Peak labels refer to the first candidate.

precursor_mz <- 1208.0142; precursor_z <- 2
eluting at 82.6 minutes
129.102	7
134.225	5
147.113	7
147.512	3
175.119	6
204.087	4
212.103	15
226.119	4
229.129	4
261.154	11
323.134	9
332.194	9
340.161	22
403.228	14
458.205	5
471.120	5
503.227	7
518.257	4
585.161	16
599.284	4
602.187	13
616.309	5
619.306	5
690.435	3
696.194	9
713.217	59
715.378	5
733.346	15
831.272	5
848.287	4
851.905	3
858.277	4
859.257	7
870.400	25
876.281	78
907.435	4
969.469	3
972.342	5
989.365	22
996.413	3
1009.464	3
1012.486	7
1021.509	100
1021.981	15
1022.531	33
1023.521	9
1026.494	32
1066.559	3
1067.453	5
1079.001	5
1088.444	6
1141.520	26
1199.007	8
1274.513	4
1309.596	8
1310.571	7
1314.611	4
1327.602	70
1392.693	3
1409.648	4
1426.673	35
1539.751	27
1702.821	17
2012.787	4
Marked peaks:
876.28 b7
1327.60 y12
713.22 b6
1426.67 y13
1026.49 y10
1539.75 y14
1141.52 y11
870.40 y8
340.16 int PNQ
989.37 b8
1702.82 y15
585.16 b5
733.35 y7
212.10 int PN
403.23 y4
261.15 y2
696.19 b6-NH3
332.19 y3
1199.01 prec-H2O++
1309.60 y12-H2O
129.10 y1-H2O
1310.57 y12-NH3
147.11 y1
503.23 int PNQY
859.26 b7-NH3
1012.49 y18-H2O++
1088.44 b9
471.12 b4
619.31 y6
715.38 int PNQYLV
972.34 b8-NH3
1079.00 y19++
458.21 int VWDG
616.31 int PNQYL
848.29 a7
2012.79 b17
1409.65 y13-NH3
518.26 y5
1274.51 b10
858.28 b7-H2O
907.44 y16-NH3++
1009.46 y10-NH3
969.47 y9
851.91 y15++
Candidates, best first:
1. C(+39.99)DDPNQYLVWDGVHNTDAANK [leaning]
Neutral mass: 2414.014 Da

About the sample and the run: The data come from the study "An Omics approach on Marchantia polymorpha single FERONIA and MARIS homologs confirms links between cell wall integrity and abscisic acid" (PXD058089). Taxonomy: Marchantia polymorpha. Conditions of this sample: run type: fraction series; material: thallus with rhizoids; pooled conditions: Tak-1, Tak-2, Mpfer-1, Mpmri-1; extract: strong cation exchange fractionation; fraction: SCX fraction 5. Enzymatic digestion was performed using trypsin. Note that the data were acquired on Q Exactive Plus with HCD fragmentation.